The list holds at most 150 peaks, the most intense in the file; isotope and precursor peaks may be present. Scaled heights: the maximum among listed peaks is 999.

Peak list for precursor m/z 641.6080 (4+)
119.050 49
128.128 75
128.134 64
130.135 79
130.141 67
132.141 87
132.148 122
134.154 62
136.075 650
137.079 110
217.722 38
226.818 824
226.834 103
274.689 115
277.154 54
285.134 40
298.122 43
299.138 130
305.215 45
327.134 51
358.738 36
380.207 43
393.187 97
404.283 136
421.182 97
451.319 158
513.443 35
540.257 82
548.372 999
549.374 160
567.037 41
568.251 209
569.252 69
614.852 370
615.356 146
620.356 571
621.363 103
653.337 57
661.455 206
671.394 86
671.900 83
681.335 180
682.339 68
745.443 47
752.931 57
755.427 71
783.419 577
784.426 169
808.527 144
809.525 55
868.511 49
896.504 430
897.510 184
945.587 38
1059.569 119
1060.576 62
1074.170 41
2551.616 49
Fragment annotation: y2 548.372, immonium Y 136.075, b4 783.419, b3 620.356, b5 896.504, y8^2+ 614.852, int. PADHF 568.251, y3 661.455, b5 M+1 897.510, int. PADHFL 681.335, b4 M+1 784.426, y2 M+1 549.374, y1 451.319, y8^2+ M+1 615.356, y4 808.527, b1 404.283, int. YY-CO 299.138, tag reporter 132.148, b6 1059.569, y2^2+ 274.689, immonium Y M+1 137.079, b3 M+1 621.363, int. PADH 421.182, tag reporter 132.141, y9^2+ 671.394, y9^2+ M+1 671.900, tag reporter 130.135, tag reporter 128.128, a4 755.427, int. PADHF M+1 569.252, int. PADHFL M+1 682.339, tag reporter 130.141, tag reporter 128.134, b6 M+1 1060.576, tag reporter 134.154, y10^2+ 752.931, y4 M+1 809.525, int. YL 277.154, int. YY 327.134, a5 868.511, intact tag 305.215, int. HF 285.134, y5 945.587
Best hit: (tmtpro)-VTDYLYYLPADHFLPK(tmtpro)
Est. probability: 0.85
Alternatives: (tmtpro)-VTDYLYYLPADHFIPK(tmtpro) (0.10)
I/L variants: identical fragment masses.
Modifications: a TMTpro tag on the N-terminus and a TMTpro tag on K16 | Calculated monoisotopic mass: 2562.4019 Da | Precursor mass error: +0.4 ppm | Bond coverage: 12 of 15 | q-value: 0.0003 | Organism: Bdellovibrio bacteriovorus | Measured neutral mass: 2562.403 Da | Order taken from the database: T2-D3, P9-D11

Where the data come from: Species: Bdellovibrio bacteriovorus HD100. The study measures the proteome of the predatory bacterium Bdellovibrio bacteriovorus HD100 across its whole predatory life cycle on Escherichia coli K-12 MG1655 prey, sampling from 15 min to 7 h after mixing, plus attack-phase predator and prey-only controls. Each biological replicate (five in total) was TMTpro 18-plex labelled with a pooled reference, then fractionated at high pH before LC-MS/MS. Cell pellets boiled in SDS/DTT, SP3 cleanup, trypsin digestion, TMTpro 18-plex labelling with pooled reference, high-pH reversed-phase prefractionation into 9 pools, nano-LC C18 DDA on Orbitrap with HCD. Sample conditions: strain: HD100 and K-12 MG1655; material: cell pellet; genotype: wild type; medium: Ca/HEPES buffer. Protein digestion was performed with trypsin. Run on Orbitrap Fusion Lumos.